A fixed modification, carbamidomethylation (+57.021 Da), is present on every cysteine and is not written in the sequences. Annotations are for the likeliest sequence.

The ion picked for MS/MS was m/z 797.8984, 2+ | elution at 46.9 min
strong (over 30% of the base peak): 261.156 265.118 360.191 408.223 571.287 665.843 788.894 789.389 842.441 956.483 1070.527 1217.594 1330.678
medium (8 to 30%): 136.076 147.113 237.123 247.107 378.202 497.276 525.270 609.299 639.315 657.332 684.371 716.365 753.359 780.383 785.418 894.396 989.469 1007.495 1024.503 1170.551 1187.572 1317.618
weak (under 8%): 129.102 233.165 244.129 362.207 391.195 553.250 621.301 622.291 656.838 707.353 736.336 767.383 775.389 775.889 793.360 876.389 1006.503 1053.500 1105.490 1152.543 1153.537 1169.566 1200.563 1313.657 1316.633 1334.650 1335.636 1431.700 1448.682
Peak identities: 147.113 is y1, 261.156 is y2, 408.223 is y3, 571.287 is y4, 684.371 is y5, 785.418 is y6, 842.441 is y7, 956.483 is y8, 1070.527 is y9, 1217.594 is y10, 609.299 is y10^2+, 1330.678 is y11, 665.843 is y11^2+, 716.365 is y12^2+, 265.118 is b2, 378.202 is b3, 525.270 is b4, 639.315 is b5, 753.359 is b6, 1024.503 is b9, 1187.572 is b10, 1334.650 is b11, 1448.682 is b12, 129.102 is y1-H2O, 244.129 is y2-NH3, 391.195 is y3-NH3, 1053.500 is y9-NH3, 1200.563 is y10-NH3, 1313.657 is y11-NH3, 656.838 is y11-H2O^2+, 657.332 is y11-NH3^2+, 247.107 is b2-H2O, 360.191 is b3-H2O, 621.301 is b5-H2O, 622.291 is b5-NH3, 736.336 is b6-NH3, 894.396 is b8-NH3, 1006.503 is b9-H2O, 1169.566 is b10-H2O, 1170.551 is b10-NH3, 1316.633 is b11-H2O, 1317.618 is b11-NH3, 237.123 is a2, 497.276 is a4, 788.894 is prec-H2O^2+, 789.389 is prec-NH3^2+, 362.207 is internal TLF, 136.076 is Imm-Y
Ranking:
1) YTLFNNGTLYFNK - 0.99
Molecular formula: C76H107N17O21; Calculated mass: 1593.7827 Da; Neutral mass: 1593.782 Da

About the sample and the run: Conditions of this sample: run type: standard. Fragmentation by HCD. Sample: chemically synthesised peptides.